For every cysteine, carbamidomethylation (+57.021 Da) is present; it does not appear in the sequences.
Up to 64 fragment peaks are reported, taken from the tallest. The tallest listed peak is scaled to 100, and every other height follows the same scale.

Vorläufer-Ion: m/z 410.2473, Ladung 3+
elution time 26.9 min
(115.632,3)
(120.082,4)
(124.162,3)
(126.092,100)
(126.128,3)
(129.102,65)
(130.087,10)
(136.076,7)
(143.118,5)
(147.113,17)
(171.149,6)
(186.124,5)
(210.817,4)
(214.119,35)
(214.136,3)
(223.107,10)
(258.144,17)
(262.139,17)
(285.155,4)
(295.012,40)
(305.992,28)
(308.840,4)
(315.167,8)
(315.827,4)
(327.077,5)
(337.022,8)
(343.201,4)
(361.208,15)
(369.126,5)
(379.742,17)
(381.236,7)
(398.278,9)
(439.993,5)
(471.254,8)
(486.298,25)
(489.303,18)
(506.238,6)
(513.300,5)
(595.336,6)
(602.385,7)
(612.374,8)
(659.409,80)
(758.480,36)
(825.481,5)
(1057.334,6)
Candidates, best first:
- [Acetyl]-SKGGVVGIKVDK | 98%
Mods: acetylation on the N-terminus; Chemical formula: C54H97N15O17; Mass error: +1.1 ppm; Intensity explained: 57%; Organism: Homo sapiens; Residues the ladder does not order: S1-K2, G4-V5
Assigned peaks: 659.41 is y6 | 129.10 is y1-H2O | 758.48 is y7 | 214.12 is int GGV | 486.30 is y10++ | 489.30 is y4 | 379.74 is y7++ | 258.14 is b2 | 147.11 is y1 | 262.14 is y2 | 361.21 is y3 | 130.09 is y1-NH3 | 398.28 is int VGIK | 315.17 is b3 | 471.25 is b5 | 602.39 is y5 | 186.12 is int KG | 343.20 is y3-H2O

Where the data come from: The sample is from Homo sapiens. The peptides result from digestion with trypsin. Acquired with HCD fragmentation.